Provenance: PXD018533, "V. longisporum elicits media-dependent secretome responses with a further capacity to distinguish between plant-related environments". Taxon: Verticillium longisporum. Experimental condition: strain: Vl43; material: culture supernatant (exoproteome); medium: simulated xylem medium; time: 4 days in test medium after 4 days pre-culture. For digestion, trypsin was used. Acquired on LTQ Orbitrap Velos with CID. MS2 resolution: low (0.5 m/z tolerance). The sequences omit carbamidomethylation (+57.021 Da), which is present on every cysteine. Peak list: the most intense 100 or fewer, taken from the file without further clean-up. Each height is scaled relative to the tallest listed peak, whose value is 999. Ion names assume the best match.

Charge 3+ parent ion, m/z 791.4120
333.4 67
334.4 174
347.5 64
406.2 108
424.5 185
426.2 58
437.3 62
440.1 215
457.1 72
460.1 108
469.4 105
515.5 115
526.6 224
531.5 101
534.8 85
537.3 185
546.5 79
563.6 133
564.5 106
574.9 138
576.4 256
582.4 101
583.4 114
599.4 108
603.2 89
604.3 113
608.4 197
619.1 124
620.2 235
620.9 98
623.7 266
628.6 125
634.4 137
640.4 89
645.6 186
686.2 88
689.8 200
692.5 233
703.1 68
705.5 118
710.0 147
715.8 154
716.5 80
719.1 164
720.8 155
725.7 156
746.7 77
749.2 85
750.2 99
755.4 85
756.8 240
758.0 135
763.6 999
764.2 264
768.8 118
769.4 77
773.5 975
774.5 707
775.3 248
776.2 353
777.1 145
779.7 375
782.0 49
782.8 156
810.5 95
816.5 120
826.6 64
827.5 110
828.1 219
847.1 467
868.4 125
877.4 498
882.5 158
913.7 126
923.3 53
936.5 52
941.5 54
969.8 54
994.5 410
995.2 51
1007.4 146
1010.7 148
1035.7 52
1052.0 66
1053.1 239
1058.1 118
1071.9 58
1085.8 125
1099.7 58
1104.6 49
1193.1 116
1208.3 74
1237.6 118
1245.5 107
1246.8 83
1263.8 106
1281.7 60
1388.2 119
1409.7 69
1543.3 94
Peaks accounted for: y4 at 515.5 | y7 at 826.6 | y12 at 1281.7 | y13²⁺ at 689.8 | y14²⁺ at 763.6 | y15²⁺ at 827.5 | y16²⁺ at 877.4 | y19²⁺ at 1058.1 | b5 at 457.1 | b6 at 620.2 | b8 at 847.1 | b9 at 994.5 | b15²⁺ at 773.5 | b21²⁺ at 1099.7 | b5-NH3 at 440.1 | b6-NH3 at 603.2
Proposed peptide: ASVQAYVQFPDGGPETPIVQLR (secure)
Mods: none
Formula: C107H166N28O33
Precursor mass error: -1.3 ppm
Bond coverage: 10 of 21
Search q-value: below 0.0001
Neutral mass: 2371.214 Da